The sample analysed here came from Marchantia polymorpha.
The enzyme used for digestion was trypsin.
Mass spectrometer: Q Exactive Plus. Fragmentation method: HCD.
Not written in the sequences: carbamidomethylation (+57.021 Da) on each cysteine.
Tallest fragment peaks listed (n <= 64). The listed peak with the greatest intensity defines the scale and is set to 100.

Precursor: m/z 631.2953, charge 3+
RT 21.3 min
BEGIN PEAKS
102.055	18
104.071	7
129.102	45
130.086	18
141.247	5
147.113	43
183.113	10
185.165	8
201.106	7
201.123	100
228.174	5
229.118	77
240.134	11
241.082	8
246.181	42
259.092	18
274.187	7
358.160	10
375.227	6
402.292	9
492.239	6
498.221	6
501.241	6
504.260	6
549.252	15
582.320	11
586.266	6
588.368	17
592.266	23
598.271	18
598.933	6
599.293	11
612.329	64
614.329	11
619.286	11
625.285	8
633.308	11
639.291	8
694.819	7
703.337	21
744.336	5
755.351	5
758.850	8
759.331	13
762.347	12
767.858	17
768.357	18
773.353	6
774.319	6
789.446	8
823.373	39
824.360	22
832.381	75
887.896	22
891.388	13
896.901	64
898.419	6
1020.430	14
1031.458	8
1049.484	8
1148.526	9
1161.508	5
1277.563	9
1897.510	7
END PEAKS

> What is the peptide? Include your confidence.
1) VEEEKEKEEEEEEVK - 0.99

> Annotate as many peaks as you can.
147.113 [y1], 246.181 [y2], 375.227 [y3], 504.260 [y4], 633.308 [y5], 762.347 [y6], 891.388 [y7], 1020.430 [y8], 1148.526 [y9], 1277.563 [y10], 639.291 [y10 2+], 703.337 [y11 2+], 767.858 [y12 2+], 832.381 [y13 2+], 896.901 [y14 2+], 229.118 [b2], 358.160 [b3], 744.336 [b6], 501.241 [b8 2+], 759.331 [b12 2+], 129.102 [y1-H2O], 130.086 [y1-NH3], 758.850 [y12-H2O 2+], 823.373 [y13-H2O 2+], 887.896 [y14-H2O 2+], 598.271 [b5-NH3], 492.239 [b8-H2O 2+], 201.123 [a2], 625.285 [precursor-H2O 3+], 241.082 [internal EE-H2O], 259.092 [internal EE], 102.055 [E immonium], 768.357 [y12 2+ iso1]

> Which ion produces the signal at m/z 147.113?
mz=147.113; ion=y1; description=the last residue (K), charge 1+